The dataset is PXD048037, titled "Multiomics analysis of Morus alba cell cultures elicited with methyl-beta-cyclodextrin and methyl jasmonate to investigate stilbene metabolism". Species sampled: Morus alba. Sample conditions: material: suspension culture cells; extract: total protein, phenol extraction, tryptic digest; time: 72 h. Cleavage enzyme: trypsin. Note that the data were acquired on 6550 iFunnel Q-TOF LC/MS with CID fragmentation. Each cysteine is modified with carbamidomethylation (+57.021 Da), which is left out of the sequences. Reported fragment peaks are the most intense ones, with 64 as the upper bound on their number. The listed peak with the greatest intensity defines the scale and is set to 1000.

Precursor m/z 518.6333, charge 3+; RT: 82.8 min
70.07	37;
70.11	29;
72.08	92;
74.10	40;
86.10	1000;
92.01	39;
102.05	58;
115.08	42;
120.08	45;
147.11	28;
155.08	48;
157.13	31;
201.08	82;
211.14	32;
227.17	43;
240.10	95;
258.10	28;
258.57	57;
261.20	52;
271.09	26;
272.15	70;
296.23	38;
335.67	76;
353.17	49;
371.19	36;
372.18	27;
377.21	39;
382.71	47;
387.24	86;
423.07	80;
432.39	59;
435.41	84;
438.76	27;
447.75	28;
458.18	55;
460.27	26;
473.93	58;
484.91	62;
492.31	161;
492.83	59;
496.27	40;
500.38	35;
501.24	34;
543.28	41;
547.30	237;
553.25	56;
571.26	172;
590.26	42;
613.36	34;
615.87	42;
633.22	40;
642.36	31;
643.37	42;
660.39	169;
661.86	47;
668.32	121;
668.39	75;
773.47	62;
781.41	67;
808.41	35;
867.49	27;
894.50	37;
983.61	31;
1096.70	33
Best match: AEQELPLILSAELK [confident, 99%]
Mass error: +4.4 ppm | Bonds covered: 9 of 13 | Neutral mass: 1552.878 Da
Peak identities:
70.07: immonium P
86.10: immonium L/I
201.08: b2
211.14: int. LP
227.17: int. LI
371.19: int. QEL
387.24: y7 2+
458.18: b4
460.27: y4
492.31: y9 2+
547.30: y5
553.25: b5-H2O
571.26: b5
613.36: y11 2+
643.37: y6-NH3
660.39: y6
668.32: b6
668.39: y12-H2O 2+
773.47: y7
781.41: b7
894.50: b8
983.61: y9
1096.70: y10